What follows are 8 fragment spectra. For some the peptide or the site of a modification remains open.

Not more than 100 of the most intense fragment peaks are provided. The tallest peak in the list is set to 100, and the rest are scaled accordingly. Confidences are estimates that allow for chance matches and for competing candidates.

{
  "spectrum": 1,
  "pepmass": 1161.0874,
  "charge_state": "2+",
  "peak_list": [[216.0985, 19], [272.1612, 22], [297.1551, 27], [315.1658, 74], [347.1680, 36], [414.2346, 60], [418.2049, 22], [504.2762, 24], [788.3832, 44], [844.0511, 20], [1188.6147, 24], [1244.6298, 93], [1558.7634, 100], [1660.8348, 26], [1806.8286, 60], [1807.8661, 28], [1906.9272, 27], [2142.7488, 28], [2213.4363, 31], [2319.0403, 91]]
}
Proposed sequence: NTVVVM[Oxidation]TSNLGSAQIQELAGDR picked at isotope +2 (confidence 90%)
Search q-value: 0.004; From protein: Chaperone protein ClpB (clpB, Q9HVN5)
Assignments: b2 at 216.0985 | b3-H2O at 297.1551 | b3 at 315.1658 | y3 at 347.1680 | b4 at 414.2346 | y4 at 418.2049 | y7 at 788.3832 | y12 at 1244.6298 | y15 at 1558.7634

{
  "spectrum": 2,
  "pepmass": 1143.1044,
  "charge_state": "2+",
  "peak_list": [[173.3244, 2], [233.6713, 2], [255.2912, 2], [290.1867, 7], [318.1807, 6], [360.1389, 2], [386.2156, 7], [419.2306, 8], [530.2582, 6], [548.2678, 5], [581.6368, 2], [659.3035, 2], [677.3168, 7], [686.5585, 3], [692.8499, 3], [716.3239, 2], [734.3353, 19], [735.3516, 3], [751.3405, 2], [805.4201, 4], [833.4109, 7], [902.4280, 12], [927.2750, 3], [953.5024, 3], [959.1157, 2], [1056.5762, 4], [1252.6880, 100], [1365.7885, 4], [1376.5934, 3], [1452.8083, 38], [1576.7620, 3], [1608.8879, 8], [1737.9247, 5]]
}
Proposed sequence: [Carbamidomethyl]-IFTEEGVSIPVTVIEVEPNR (confidence 70%); or something unlisted (confidence 30%)
Assignments: a2 at 290.1867 | b2 at 318.1807 | internal TEE at 360.1389 | y3 at 386.2156 | b3 at 419.2306 | b4-H2O at 530.2582 | b4 at 548.2678 | b5-H2O at 659.3035 | b5 at 677.3168 | b6-H2O at 716.3239 | b6 at 734.3353 | b7 at 833.4109 | b8-H2O at 902.4280 | y9 at 1056.5762 | y11 at 1252.6880 | y12 at 1365.7885 | y13 at 1452.8083 | y15 at 1608.8879 | y16 at 1737.9247

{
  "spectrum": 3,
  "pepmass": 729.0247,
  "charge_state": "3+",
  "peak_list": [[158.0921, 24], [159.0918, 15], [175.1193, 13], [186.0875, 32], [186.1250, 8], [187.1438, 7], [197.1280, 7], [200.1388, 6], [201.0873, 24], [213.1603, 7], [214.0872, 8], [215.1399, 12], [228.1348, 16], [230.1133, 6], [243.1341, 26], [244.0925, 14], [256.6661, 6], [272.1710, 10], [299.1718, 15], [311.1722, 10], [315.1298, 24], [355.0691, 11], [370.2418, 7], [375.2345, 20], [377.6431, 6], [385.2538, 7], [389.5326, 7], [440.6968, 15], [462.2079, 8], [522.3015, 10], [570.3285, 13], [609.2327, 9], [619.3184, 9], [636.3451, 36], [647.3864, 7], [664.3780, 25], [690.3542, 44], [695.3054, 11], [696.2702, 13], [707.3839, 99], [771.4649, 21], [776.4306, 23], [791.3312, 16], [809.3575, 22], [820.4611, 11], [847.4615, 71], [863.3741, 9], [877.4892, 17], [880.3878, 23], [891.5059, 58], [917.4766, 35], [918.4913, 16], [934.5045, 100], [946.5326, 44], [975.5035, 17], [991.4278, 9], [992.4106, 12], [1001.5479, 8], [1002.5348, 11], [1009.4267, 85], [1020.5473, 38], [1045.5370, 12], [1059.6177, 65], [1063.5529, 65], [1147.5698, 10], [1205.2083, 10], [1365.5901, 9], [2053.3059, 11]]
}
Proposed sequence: NAEFM[Oxidation]SLAEIEGGIANFGK[Carbamyl]K (confidence 90%)
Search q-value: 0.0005; From protein: Dihydrolipoyllysine-residue succinyltransferase component of 2-oxoglutarate dehydrogenase complex (sucB, Q9I3D2)
Assignments: a2 at 158.0921 | b2 at 186.0875 | internal AE at 201.0873 | internal EI-CO at 215.1399 | internal GGI at 228.1348 | internal EI at 243.1341 | internal EGG at 244.0925 | internal IAN at 299.1718 | b3 at 315.1298 | y3 at 375.2345 | y4 at 522.3015 | b5 at 609.2327 | y5-NH3 at 619.3184 | y5 at 636.3451 | y6-NH3 at 690.3542 | b6 at 696.2702 | y6 at 707.3839 | b7-H2O at 791.3312 | b7 at 809.3575 | y7 at 820.4611 | y8 at 877.4892 | b8 at 880.3878 | y9-NH3 at 917.4766 | y9 at 934.5045 | b9-H2O at 991.4278 | b9-NH3 at 992.4106 | b9 at 1009.4267 | y10-H2O at 1045.5370 | y10 at 1063.5529 | b13 at 1365.5901

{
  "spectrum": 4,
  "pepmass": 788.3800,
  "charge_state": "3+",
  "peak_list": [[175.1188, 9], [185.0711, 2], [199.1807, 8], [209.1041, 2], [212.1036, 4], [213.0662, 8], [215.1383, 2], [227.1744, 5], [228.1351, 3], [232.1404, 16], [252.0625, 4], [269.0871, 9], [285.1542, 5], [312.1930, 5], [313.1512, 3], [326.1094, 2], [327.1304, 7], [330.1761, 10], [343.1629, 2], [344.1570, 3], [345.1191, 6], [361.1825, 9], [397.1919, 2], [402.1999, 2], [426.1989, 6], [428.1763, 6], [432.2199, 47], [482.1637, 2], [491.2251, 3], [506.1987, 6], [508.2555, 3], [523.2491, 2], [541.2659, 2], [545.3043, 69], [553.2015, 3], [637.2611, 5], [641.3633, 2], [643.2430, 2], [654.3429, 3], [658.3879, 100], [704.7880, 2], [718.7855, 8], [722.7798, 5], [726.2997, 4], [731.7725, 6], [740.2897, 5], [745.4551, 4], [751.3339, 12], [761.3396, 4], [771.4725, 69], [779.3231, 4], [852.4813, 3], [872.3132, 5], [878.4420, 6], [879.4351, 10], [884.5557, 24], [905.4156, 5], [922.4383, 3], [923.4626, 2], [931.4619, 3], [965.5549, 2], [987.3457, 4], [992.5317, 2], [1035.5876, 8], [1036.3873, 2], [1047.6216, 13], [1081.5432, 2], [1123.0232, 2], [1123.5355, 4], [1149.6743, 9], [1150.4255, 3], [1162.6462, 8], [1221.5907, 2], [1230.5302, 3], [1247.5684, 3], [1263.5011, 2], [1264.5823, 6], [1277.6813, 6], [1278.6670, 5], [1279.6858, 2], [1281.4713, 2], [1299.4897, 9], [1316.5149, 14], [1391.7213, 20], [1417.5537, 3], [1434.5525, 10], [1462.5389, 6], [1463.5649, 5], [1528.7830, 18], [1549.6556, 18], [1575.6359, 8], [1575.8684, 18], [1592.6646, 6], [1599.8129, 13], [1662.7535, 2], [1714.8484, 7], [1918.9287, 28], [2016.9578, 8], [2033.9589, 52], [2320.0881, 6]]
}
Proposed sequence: TGK[Carbamyl]DGFDAHNDDYLILLAEGR (confidence 90%)
From protein: Adenosylhomocysteinase (ahcY, Q9I685)
Assignments: y1 at 175.1188 | internal LI-CO at 199.1807 | internal AH at 209.1041 | internal LI at 227.1744 | y2 at 232.1404 | b3-NH3 at 313.1512 | b3 at 330.1761 | y3-NH3 at 344.1570 | y3 at 361.1825 | b4-NH3 at 428.1763 | y4 at 432.2199 | internal HNDD at 482.1637 | internal K[Carbamyl]DGF at 491.2251 | y5 at 545.3043 | y6-NH3 at 641.3633 | y6 at 658.3879 | b13-NH3^2+ at 731.7725 | b13^2+ at 740.2897 | y7 at 771.4725 | y8 at 884.5557 | y16^2+ at 931.4619 | y9 at 1047.6216 | y20-NH3^2+ at 1123.0232 | y10 at 1162.6462 | y11 at 1277.6813 | b12-NH3 at 1299.4897 | b12 at 1316.5149 | y12 at 1391.7213 | b13-NH3 at 1462.5389 | y13 at 1528.7830 | b14-NH3 at 1575.6359 | b14 at 1592.6646 | y14 at 1599.8129 | y15 at 1714.8484 | y17 at 1918.9287 | y18 at 2033.9589

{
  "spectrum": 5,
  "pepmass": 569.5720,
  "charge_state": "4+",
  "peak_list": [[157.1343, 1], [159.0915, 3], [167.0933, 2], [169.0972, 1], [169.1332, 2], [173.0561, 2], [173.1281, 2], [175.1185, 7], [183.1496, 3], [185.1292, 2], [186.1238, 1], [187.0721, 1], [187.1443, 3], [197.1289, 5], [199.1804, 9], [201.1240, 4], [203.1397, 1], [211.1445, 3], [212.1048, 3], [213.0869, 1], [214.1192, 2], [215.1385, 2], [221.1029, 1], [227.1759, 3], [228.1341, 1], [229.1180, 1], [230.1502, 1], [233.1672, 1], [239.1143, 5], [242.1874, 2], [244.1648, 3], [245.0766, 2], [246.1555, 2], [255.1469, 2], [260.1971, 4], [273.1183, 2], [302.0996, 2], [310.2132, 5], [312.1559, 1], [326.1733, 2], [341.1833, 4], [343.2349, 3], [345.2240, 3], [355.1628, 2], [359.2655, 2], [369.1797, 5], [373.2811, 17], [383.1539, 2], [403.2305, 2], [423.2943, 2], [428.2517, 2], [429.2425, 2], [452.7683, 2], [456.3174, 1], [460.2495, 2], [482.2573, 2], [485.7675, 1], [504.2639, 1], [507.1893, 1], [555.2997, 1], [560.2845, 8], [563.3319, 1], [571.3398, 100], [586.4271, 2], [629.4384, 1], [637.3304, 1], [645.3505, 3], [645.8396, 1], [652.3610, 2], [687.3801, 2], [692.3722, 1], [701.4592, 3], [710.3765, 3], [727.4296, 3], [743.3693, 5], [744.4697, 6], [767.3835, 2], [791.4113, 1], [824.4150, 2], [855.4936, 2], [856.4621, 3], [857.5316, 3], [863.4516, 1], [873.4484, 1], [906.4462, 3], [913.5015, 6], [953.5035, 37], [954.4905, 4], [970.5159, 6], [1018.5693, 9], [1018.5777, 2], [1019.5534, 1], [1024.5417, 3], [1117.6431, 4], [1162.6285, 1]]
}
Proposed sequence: IKHPSEIVNVGDEIDVK[Carbamyl]VLK (confidence 40%); or something unlisted (confidence 60%)
Assignments: b2 at 242.1874 | y2 at 260.1971 | y3 at 359.2655 | b7^2+ at 403.2305 | b8^2+ at 452.7683 | b5 at 563.3319 | y5 at 629.4384 | b12^2+ at 645.3505 | b6 at 692.3722 | y6-NH3 at 727.4296 | y6 at 744.4697 | y7 at 857.5316 | b16^2+ at 873.4484 | b9 at 1018.5693 | b10 at 1117.6431

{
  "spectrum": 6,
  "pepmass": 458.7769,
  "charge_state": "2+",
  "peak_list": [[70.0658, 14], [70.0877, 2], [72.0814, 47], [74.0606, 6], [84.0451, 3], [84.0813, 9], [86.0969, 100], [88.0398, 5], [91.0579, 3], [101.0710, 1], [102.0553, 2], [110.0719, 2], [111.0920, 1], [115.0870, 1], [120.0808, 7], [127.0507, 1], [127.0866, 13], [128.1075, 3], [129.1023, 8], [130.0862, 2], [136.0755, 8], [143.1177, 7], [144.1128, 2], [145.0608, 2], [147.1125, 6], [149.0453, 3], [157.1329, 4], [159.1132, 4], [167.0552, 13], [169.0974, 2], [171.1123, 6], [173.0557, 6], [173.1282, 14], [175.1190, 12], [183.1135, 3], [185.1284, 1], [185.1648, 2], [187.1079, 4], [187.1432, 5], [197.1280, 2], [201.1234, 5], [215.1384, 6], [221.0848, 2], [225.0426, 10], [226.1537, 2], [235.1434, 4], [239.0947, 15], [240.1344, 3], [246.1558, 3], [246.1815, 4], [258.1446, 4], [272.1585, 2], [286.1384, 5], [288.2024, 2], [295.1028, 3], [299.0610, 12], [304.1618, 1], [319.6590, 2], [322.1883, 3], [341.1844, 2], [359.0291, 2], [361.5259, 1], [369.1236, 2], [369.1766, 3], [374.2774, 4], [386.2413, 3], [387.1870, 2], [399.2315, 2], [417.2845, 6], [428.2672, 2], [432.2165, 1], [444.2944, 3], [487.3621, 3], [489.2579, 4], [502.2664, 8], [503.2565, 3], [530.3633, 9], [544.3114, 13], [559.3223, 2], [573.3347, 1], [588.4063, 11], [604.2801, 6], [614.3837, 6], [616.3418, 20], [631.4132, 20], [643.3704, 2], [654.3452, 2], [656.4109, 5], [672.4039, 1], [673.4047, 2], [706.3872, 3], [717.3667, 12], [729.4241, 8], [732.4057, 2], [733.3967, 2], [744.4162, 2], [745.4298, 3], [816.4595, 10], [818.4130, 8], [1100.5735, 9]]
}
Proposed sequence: DGLTIK[Carbamyl]VK (confidence 75%); or something unlisted (confidence 25%)
Assignments: immonium V at 72.0814 | immonium T at 74.0606 | immonium K-NH3 at 84.0813 | immonium L/I at 86.0969 | a1 at 88.0398 | y1-H2O at 129.1023 | y1-NH3 at 130.0862 | a2 at 145.0608 | y1 at 147.1125 | b2 at 173.0557 | y2 at 246.1815 | a3 at 258.1446 | internal GLT at 272.1585 | b3 at 286.1384 | b4-H2O at 369.1766 | internal TIK[Carbamyl] at 386.2413 | b4 at 387.1870 | y3 at 417.2845 | y4 at 530.3633 | y5-NH3 at 614.3837 | y5 at 631.4132 | b6-NH3 at 654.3452

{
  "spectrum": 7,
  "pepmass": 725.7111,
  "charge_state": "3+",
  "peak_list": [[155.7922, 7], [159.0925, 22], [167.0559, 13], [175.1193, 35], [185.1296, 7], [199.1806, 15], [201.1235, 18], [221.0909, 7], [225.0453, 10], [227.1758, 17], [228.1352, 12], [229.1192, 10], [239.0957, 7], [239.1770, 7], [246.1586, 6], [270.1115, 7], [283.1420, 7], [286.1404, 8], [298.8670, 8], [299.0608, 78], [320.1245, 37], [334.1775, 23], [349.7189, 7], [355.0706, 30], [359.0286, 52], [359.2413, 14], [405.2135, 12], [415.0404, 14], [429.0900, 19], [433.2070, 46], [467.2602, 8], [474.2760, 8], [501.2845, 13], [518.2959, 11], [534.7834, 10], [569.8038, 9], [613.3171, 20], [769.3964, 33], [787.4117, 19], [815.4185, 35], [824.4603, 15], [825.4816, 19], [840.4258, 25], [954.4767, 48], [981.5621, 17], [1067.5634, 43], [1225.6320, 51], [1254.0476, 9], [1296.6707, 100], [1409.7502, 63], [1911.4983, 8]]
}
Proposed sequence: LGFDLGYIASALNAH[Carbamidomethyl]TDIAR (confidence 65%); or LGFDLGYIASALNAHTD[Carbamidomethyl]IAR (confidence 10%); or something unlisted (confidence 25%)
Localization is not certain.
Assignments for the leading candidate: y1 at 175.1193 | internal IA at 185.1296 | internal DL-CO at 201.1235 | internal GY at 221.0909 | internal LN at 228.1352 | internal DL at 229.1192 | y2 at 246.1586 | internal DLG at 286.1404 | internal GFD at 320.1245 | internal LGY at 334.1775 | y3 at 359.2413 | a4 at 405.2135 | b4 at 433.2070 | y10^2+ at 569.8038 | y11^2+ at 613.3171 | y6 at 769.3964 | y15^2+ at 815.4185 | y7 at 840.4258 | y8 at 954.4767 | y9 at 1067.5634 | y11 at 1225.6320 | y12 at 1296.6707 | y13 at 1409.7502

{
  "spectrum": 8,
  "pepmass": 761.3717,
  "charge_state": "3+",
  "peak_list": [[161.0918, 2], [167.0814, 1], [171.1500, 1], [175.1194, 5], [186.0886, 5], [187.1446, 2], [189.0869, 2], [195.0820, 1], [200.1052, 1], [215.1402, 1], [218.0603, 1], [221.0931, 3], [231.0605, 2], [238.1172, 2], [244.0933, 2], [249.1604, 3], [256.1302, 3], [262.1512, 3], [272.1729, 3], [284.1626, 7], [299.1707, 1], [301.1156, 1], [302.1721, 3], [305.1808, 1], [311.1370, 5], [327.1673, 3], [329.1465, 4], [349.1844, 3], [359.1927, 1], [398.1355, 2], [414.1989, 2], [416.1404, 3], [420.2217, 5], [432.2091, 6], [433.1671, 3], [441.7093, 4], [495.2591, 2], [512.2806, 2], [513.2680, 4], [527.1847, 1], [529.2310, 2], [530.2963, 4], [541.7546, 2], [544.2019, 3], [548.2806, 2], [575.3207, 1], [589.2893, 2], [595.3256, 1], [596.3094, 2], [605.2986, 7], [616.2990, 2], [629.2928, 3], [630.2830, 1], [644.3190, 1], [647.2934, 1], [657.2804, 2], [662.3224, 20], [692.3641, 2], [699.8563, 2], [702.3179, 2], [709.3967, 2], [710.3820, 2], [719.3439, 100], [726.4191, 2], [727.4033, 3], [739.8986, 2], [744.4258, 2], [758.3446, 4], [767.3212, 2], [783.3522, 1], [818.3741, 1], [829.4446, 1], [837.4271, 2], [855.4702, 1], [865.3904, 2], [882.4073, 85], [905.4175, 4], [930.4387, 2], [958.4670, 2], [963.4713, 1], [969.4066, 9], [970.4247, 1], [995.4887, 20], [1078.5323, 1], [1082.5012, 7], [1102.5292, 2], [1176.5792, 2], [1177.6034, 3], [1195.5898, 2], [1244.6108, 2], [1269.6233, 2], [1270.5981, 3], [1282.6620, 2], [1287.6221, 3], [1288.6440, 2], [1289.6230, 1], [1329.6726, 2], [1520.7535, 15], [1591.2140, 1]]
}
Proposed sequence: TSLGK[Carbamyl]TIQDDGQLYGGGQASSR (confidence 90%)
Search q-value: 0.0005; From protein: UDP-2,3-diacetamido-2,3-dideoxy-D-glucuronate 2-epimerase (wbpI, G3XD61)
Assignments: a2 at 161.0918 | y1 at 175.1194 | internal GQ at 186.0886 | internal TI-CO at 187.1446 | b2 at 189.0869 | internal QA at 200.1052 | internal TI at 215.1402 | internal YG at 221.0931 | internal DD at 231.0605 | internal QD at 244.0933 | y2 at 262.1512 | b3-H2O at 284.1626 | internal GQL at 299.1707 | internal DGQ at 301.1156 | b3 at 302.1721 | y3 at 349.1844 | b4 at 359.1927 | internal DGQL at 414.1989 | internal QDDG at 416.1404 | y4 at 420.2217 | y9^2+ at 441.7093 | b5-H2O at 512.2806 | b5-NH3 at 513.2680 | b5 at 530.2963 | y5 at 548.2806 | y6 at 605.2986 | b12^2+ at 644.3190 | y7 at 662.3224 | y8-NH3 at 702.3179 | y8 at 719.3439 | b7-H2O at 726.4191 | b7-NH3 at 727.4033 | b7 at 744.4258 | b8-NH3 at 855.4702 | y9-NH3 at 865.3904 | y9 at 882.4073 | b19-H2O^2+ at 958.4670 | y10 at 995.4887 | b10 at 1102.5292 | b12-H2O at 1269.6233 | b12-NH3 at 1270.5981 | b12 at 1287.6221

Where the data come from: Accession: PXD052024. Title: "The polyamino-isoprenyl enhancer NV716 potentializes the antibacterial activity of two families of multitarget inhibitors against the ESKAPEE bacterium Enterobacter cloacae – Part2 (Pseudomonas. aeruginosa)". The sample was prepared from Pseudomonas aeruginosa BWHPSA046. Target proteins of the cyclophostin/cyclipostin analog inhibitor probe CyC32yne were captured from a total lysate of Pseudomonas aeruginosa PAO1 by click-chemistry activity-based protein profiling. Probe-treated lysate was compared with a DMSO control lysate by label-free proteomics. enzyme=trypsin. Instrument of acquisition: Q Exactive Plus. Fragments with a clear isotope pattern were recalculated as singly charged ions.